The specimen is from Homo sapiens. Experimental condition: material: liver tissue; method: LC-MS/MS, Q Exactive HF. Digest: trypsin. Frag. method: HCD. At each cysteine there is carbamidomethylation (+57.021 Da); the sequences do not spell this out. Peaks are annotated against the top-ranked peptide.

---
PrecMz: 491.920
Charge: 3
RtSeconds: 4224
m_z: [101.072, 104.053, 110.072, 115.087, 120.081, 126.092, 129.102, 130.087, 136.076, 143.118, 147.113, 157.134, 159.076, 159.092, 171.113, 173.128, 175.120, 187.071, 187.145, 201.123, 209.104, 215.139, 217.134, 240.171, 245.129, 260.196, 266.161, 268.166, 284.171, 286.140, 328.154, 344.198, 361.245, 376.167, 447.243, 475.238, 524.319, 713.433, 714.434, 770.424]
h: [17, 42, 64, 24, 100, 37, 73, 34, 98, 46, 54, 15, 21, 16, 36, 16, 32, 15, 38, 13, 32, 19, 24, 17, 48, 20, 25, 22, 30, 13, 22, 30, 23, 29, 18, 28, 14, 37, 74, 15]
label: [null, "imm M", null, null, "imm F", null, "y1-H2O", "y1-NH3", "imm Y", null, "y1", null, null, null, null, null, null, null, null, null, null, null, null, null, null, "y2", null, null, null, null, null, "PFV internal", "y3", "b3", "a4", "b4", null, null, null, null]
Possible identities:
  MPFVPTNYYTLK, fairly high
Intensity explained: 41%
Protein: Aminomethyltransferase, mitochondrial (AMT, P48728)
Protein positions: 392-403
Stretches of unproven order: M1-F3, P5-Y9